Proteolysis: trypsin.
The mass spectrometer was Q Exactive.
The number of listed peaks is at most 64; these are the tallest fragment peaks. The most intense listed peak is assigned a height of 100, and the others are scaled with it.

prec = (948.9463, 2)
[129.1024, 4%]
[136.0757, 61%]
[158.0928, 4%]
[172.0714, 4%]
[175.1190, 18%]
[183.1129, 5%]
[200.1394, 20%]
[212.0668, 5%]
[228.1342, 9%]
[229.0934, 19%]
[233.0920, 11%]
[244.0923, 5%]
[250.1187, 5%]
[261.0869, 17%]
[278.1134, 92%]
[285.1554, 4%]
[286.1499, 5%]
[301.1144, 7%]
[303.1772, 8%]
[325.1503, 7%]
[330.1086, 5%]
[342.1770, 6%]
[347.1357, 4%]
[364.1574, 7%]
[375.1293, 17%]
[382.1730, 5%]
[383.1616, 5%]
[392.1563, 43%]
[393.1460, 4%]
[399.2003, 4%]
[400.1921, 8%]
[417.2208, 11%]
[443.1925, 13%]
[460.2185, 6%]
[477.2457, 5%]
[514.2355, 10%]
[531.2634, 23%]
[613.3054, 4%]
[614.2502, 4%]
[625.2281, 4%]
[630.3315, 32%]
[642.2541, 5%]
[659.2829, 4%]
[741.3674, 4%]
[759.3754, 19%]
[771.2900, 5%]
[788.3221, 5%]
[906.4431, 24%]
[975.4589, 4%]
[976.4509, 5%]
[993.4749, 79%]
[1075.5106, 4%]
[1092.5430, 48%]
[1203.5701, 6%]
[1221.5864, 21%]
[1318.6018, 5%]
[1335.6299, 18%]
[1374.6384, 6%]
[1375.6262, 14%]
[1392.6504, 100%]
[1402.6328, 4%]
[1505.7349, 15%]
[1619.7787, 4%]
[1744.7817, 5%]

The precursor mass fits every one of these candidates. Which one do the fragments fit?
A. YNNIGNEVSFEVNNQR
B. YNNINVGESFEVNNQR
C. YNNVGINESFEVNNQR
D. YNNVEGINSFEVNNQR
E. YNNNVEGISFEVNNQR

A, YNNIGNEVSFEVNNQR.

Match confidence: 99%
Fragment annotation: 1392.65 (y12+), 278.11 (b2+), 993.47 (y8+), 136.08 (imm(Y)), 1092.54 (y9+), 392.16 (b3+), 630.33 (y5+), 906.44 (y7+), 531.26 (y4+), 1221.59 (y10+), 200.14 (int. NI-CO), 759.38 (y6+), 229.09 (int. NN), 175.12 (y1+), 1335.63 (y11+), 261.09 (b2-NH3+), 375.13 (b3-NH3+), 1505.73 (y13+), 1375.63 (y12-NH3+), 417.22 (y3+), 514.24 (y4-NH3+), 228.13 (int. NI), 400.19 (y3-NH3+), 303.18 (y2+), 364.16 (a3+), 301.11 (int. GNE), 342.18 (int. NNI), 1374.64 (y12-H2O+), 1203.57 (y10-H2O+), 1318.60 (y11-NH3+), 286.15 (y2-NH3+), 244.09 (int. NE), 788.32 (b7-NH3+), 250.12 (a2+), 976.45 (y8-NH3+), 975.46 (y8-H2O+), 399.20 (int. NNIG), 285.16 (int. NIG), 1619.78 (y14+), 1075.51 (y9-NH3+), 172.07 (int. GN), 741.37 (y6-H2O+), 659.28 (b6-NH3+), 613.31 (y5-NH3+), 158.09 (y1-NH3+)